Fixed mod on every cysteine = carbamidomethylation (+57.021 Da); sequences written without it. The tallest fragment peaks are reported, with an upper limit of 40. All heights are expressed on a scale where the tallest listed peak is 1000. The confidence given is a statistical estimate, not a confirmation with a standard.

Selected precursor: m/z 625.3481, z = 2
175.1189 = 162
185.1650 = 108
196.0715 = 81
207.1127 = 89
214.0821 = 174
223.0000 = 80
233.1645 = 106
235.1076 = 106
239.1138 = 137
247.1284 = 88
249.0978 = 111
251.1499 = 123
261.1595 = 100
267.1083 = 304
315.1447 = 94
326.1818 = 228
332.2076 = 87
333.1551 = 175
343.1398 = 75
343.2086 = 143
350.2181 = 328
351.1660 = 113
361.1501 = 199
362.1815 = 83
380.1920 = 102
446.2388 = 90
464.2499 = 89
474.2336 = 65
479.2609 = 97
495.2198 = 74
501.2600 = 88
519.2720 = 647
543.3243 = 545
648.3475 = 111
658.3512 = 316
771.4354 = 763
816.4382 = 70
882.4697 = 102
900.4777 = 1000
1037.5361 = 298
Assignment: VLHELDSLPAR [near certain]
Modifications: none
Chemical formula: C55H92N16O17
Monoisotopic mass: 1248.6826 Da
Mass error: -0.8 ppm
Cleavages seen: 7 of 10
Neutral mass: 1248.682 Da
Order taken from the database: V1-L2, S7-L8, P9-A10
Marked peaks:
y1: 175.12
y3: 343.21
y5: 543.32
y6: 658.35
y7: 771.44
y8: 900.48
y9: 1037.54
y9++: 519.27
b3: 350.22
b4: 479.26
y3-NH3: 326.18
y8-H2O: 882.47
b3-H2O: 332.21
a2: 185.17
int HE-CO: 239.11
int HE-H2O: 249.10
int LH: 251.15
int HE: 267.11
int LHE-H2O: 362.18
int LHE: 380.19
int HELD: 495.22

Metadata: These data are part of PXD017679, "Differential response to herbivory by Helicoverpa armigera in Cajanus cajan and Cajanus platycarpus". Biological source: Cajanus cajan. The sample: material: leaf. Enzyme used for proteolysis: trypsin. These spectra were measured on Q Exactive HF.